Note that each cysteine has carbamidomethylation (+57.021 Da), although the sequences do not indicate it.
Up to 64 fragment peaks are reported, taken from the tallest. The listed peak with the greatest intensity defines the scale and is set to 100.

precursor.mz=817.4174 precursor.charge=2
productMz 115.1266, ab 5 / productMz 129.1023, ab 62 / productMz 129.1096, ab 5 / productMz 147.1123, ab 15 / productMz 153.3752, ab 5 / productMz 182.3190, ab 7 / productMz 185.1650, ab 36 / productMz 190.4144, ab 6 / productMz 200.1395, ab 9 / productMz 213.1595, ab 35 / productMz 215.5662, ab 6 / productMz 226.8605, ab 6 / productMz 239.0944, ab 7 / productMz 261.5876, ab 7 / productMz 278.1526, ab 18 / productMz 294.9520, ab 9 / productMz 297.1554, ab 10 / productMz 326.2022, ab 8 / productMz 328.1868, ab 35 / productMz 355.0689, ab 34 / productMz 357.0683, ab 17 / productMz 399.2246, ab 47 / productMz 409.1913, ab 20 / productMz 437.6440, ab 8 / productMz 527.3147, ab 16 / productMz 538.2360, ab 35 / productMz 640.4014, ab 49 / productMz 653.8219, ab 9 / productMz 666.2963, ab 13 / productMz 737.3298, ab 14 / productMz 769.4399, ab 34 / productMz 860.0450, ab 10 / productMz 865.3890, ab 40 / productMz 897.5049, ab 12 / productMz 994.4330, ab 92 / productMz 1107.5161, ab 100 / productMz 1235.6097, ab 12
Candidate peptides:
1. LVDAKLEQAQEMMK, probability 99%
Protein's organism: Homo sapiens | Precursor neutral mass: 1632.820 Da
What each peak is:
mz,ion
129.1023,y1-H2O
147.1123,y1
185.1650,a2
200.1395,int. AK
213.1595,b2
278.1526,y2
328.1868,b3
399.2246,b4
409.1913,y3
527.3147,b5
538.2360,y4
640.4014,b6
653.8219,y11++
666.2963,y5
737.3298,y6
769.4399,b7
865.3890,y7
897.5049,b8
994.4330,y8
1107.5161,y9
1235.6097,y10

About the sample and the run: Organism of origin: Homo sapiens. Protein digestion was performed with trypsin. Ions fragmented via HCD.